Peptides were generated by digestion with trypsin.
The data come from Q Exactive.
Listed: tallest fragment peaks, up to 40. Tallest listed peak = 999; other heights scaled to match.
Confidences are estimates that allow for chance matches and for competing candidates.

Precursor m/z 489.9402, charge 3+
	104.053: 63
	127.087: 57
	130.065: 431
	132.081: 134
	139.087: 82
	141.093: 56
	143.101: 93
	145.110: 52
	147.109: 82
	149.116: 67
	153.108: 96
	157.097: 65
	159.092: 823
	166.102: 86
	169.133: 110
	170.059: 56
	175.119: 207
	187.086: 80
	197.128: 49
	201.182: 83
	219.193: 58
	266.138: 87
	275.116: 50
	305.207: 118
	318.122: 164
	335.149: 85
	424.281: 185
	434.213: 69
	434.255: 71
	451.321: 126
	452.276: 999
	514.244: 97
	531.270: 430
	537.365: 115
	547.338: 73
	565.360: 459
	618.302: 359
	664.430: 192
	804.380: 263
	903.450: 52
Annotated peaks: {"452.276": "b1", "159.092": "imm W", "565.360": "b2", "531.270": "y4", "618.302": "y5", "804.380": "y6", "175.119": "y1", "664.430": "b3", "424.281": "a1", "318.122": "y2-NH3", "537.365": "a2", "169.133": "int(PV-CO)", "514.244": "y4-NH3", "266.138": "y4(2+)", "335.149": "y2", "434.213": "y3", "903.450": "y7", "197.128": "int(PV)"}
Best match: [iTRAQ8plex]-FIVWSPVC[Carbamidomethyl]R (99%)
Mods: an iTRAQ 8-plex tag on the N-terminus and carbamidomethylation on C8 | Chemical formula: C62[13C]7H106N17[15N]O15S | Monoisotopic mass: 1466.8011 Da | Error: -1.6 ppm | Intensity explained: 70% | Bonds covered: 8 of 8 | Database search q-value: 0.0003 | Protein match: Glutathione peroxidase 1 (A0A1X8VCH5) | Species: Ctenopharyngodon idella | Observed mass: 1466.799 Da | Order not shown by the fragments: none